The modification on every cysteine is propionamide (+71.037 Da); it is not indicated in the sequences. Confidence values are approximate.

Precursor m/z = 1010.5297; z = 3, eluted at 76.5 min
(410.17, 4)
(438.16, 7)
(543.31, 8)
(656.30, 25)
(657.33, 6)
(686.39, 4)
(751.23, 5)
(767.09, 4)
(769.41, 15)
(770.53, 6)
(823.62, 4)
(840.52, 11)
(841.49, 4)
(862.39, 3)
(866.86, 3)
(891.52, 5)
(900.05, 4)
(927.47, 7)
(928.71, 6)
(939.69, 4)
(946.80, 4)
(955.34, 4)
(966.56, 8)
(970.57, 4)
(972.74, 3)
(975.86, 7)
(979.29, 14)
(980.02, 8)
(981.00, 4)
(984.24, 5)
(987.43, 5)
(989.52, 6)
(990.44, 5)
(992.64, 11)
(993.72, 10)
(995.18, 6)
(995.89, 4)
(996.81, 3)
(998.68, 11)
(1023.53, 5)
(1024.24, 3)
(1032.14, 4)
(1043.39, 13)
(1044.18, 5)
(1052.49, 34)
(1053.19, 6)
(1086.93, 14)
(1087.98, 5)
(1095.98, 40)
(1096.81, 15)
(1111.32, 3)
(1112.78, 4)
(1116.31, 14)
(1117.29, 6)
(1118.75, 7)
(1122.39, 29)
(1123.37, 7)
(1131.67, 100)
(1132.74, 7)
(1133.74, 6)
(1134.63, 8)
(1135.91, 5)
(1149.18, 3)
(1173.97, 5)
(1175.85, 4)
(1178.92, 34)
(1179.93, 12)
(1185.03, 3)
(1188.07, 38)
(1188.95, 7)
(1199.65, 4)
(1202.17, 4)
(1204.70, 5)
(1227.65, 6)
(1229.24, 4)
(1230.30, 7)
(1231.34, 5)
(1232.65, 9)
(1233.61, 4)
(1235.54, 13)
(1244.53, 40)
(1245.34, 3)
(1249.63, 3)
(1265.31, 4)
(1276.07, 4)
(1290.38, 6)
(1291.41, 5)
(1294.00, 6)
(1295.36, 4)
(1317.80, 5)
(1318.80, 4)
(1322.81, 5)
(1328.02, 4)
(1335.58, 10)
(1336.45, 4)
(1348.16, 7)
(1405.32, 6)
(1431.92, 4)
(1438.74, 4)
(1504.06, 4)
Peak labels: y12 1204.70 | y13 1317.80 | y21^2 1052.49 | y22^2 1095.98 | y24^2 1188.07 | y25^2 1244.53 | b5 543.31 | b6 656.30 | b7 769.41 | b8 840.52 | b9 927.47 | b27^2 1335.58 | y23-H2O^2 1122.39 | y24-H2O^2 1178.92 | b10-H2O 966.56 | y22-H2O^2 or y22-NH3^2 1086.93 | y25-H2O^2 or y25-NH3^2 1235.54 | b6 M+1 657.33 | b7 M+1 770.53 | b8 M+1 841.49 | y13 M+1 1318.80
Shortlist:
1. [-17.0265]-QTGCVLLASGSVQEVADIAPVAHLAAIEGR (prob. 0.90)
Mods: cyclisation to pyroglutamate on the N-terminus
Theoretical neutral mass: 3028.5652 Da
Mass error: +0.7 ppm
Cleavages seen: 8 of 29
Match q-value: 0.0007
Protein: Pyruvate:ferredoxin oxidoreductase (pfo, Q183B6)
Residues: 135-164
Taxon: Clostridioides difficile

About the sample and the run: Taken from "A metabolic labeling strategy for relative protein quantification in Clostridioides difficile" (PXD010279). The sample was prepared from Clostridioides difficile 630. Conditions of this sample: strain: 630Δerm; material: cells; extract: cytosolic protein fraction; medium: brain heart infusion (BHI) complex medium; time: late exponential phase; internal standard: 15N-labelled cells grown on 15N-CDCM. The proteins were cleaved with trypsin. For these measurements the instrument was LTQ Orbitrap Velos and fragmentation was done by CID. Fragments were measured at unit resolution, so match them within 0.5 m/z.